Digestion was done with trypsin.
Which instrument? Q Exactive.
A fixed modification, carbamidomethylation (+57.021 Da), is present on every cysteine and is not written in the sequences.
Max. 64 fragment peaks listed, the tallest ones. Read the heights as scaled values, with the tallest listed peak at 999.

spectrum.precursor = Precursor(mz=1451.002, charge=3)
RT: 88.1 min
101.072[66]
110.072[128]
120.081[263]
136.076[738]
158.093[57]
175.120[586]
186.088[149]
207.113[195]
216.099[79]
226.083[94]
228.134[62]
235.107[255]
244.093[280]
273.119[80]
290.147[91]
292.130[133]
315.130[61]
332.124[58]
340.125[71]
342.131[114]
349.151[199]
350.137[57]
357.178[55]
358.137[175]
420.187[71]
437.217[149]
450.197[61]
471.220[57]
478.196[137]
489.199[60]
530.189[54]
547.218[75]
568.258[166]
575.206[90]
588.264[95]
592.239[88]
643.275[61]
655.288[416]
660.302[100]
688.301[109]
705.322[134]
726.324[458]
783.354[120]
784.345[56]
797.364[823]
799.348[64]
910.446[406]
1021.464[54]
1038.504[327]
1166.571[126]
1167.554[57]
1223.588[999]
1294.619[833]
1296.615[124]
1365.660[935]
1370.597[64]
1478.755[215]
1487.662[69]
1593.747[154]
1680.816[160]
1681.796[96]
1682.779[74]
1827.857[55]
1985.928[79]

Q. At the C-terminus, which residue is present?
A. R, arginine.

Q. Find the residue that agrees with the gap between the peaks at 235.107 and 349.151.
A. Taking the difference yields 114.044, in agreement with asparagine (N), residue mass 114.043.

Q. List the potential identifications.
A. YANENLGTNIEMHPEDFVYQGTFSDIAAGQQIAASMFDR (99%)

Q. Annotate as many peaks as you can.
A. 101.072 is imm(Q); 110.072 is imm(H); 120.081 is imm(F); 136.076 is imm(Y); 158.093 is y1-NH3; 175.120 is y1; 186.088 is int. AN; 207.113 is a2; 216.099 is int. TN; 226.083 is int. NE-H2O; 228.134 is int. NL; 235.107 is b2; 244.093 is int. NE; 273.119 is y2-NH3; 290.147 is y2; 292.130 is int. YQ; 315.130 is int. ANE; 332.124 is b3-NH3; 340.125 is int. NEN-H2O; 342.131 is int. PED; 349.151 is b3; 350.137 is int. FSD; 357.178 is int. ENL; 358.137 is int. NEN; 420.187 is y3-NH3; 437.217 is y3; 450.197 is a4; 471.220 is int. NENL; 478.196 is b4; 489.199 is int. PEDF; 568.258 is y4; 575.206 is b5-NH3; 588.264 is int. PEDFV; 592.239 is b5; 655.288 is y5; 688.301 is b6-NH3; 705.322 is b6; 726.324 is y6; 784.345 is b14-NH3 2+; 797.364 is y7; 910.446 is y8; 1021.464 is y9-NH3; 1038.504 is y9; 1166.571 is y10; 1223.588 is y11; 1294.619 is y12; 1365.660 is y13; 1370.597 is b24-H2O 2+; 1478.755 is y14; 1487.662 is b13; 1593.747 is y15; 1680.816 is y16; 1827.857 is y17; 1985.928 is y19

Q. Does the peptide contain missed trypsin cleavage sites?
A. No missed cleavages.

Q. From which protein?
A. ABC transporter substrate-binding protein PnrA-like domain-containing protein (HMPREF9195_00118, A0AA87THL6, Treponema medium), residues 194 to 232.

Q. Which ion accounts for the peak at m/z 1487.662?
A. m/z 1487.662 corresponds to b13, i.e. the first 13 residues (YANENLGTNIEMH), charge 1+.